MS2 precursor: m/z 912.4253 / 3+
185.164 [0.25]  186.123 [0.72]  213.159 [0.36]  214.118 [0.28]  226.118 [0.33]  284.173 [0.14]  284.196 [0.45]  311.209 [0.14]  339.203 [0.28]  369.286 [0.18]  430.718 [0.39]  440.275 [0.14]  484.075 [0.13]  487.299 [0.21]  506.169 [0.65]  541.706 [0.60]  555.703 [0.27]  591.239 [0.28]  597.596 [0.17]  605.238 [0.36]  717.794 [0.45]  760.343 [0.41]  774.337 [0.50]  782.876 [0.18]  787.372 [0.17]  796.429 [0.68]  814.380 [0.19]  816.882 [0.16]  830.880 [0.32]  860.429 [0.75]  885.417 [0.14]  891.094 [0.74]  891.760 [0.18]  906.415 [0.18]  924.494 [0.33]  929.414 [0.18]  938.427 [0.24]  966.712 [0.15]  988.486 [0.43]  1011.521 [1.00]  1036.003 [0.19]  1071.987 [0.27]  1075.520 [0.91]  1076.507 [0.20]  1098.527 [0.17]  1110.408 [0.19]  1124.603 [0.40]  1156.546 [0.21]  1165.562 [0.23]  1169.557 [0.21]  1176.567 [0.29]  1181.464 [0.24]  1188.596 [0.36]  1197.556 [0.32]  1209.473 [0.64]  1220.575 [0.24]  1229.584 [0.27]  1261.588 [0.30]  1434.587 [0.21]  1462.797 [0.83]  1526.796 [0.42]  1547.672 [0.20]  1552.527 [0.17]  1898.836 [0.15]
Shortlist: {"NVQDGSEENVVPAGLISGAPM(ox)ELQAR + a calcium ion in place of two protons (+37.947 Da) (site open)": "40%"}
Precursor neutral mass: 2734.254 Da
What each peak is:
| m/z | ion |
|---|---|
| 487.299 | y4 |
| 860.429 | y7 |
| 430.718 | y7^2 |
| 988.486 | y9 |
| 1075.520 | y10 |
| 1188.596 | y11 |
| 1526.796 | y15 |
| 1197.556 | y23^2 |
| 1261.588 | y24^2 |
| 214.118 | b2 |
| 1110.408 | b10 |
| 1209.473 | b11 |
| 1434.587 | b14 |
| 1547.672 | b15 |
| 796.429 | y7-CH4SO |
| 924.494 | y9-CH4SO |
| 1011.521 | y10-CH4SO |
| 1124.603 | y11-CH4SO |
| 1462.797 | y15-CH4SO |
| 1229.584 | y24-CH4SO^2 |
| 186.123 | a2 |
| 891.094 | prec-CH4SO^3 |
| 906.415 | prec-H2O^3 |
| 226.118 | internal-PAG |
| 284.196 | internal-GLI |
| 339.203 | internal-PAGL |

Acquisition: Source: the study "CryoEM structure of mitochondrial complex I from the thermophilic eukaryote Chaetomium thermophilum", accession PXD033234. The biological source of the sample is Thermochaetoides thermophila. Sample conditions: material: purified mitochondrial complex I. The sample was digested using trypsin. Instrument: Orbitrap Fusion Lumos; fragmentation: HCD.